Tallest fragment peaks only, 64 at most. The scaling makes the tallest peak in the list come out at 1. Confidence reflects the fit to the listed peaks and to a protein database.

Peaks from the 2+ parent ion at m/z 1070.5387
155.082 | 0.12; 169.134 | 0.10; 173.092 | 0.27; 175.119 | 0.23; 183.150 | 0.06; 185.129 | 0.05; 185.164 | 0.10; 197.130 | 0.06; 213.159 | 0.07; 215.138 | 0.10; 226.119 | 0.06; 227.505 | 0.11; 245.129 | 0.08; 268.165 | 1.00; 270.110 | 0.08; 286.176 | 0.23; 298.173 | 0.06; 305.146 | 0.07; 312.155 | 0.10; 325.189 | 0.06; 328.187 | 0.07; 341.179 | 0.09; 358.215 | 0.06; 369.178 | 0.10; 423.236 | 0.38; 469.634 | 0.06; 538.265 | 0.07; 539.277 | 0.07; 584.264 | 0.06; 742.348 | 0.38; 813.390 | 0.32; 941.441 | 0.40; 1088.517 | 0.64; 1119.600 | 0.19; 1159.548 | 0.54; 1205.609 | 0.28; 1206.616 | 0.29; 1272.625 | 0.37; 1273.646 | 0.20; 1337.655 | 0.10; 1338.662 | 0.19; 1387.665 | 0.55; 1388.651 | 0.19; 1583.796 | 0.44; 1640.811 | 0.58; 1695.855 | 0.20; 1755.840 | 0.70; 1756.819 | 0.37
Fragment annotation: 175.119 -> y1 +R; 423.236 -> y3 +TF; 538.265 -> y4 +D; 742.348 -> y6 +GF; 813.390 -> y7 +A; 941.441 -> y8 +Q; 1088.517 -> y9 +F; 1159.548 -> y10 +A; 1272.625 -> y11 +L; 1387.665 -> y12 +D; 1583.796 -> y14 +PV; 1640.811 -> y15 +G; 1755.840 -> y16 +D; 173.092 -> b2 +AT; 286.176 -> b3 +L; 155.082 -> b2-H2O; 268.165 -> b3-H2O; 539.277 -> b6-H2O; 169.134 -> internal-PV-CO; 185.129 -> internal-LA; 185.164 -> internal-LV-CO; 197.130 -> internal-PV; 213.159 -> internal-LV; 215.138 -> internal-TL; 270.110 -> internal-DGP; 312.155 -> internal-PVD; 328.187 -> internal-LVD; 369.178 -> internal-VDGP
Best hit: ATLVDGPVDLAFQAGFDTFR (confident)
Modified residues: none; Chemical formula: C98H146N24O30; Mass error: -0.4 ppm; Share of listed intensity explained: 75%; Bond coverage: 15 of 19; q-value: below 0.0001; Neutral mass: 2139.063 Da; Order not fixed by the main ion series: A1-T2, P7-V8, G15-F16, T18-F19

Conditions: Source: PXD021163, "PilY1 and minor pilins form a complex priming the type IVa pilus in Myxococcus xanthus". Sample from Myxococcus xanthus DK 1622. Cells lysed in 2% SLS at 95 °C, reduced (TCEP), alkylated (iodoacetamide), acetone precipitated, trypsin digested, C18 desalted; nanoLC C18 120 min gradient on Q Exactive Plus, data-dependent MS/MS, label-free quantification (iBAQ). Sample details: strain: DK1622 derivative. Protease: trypsin.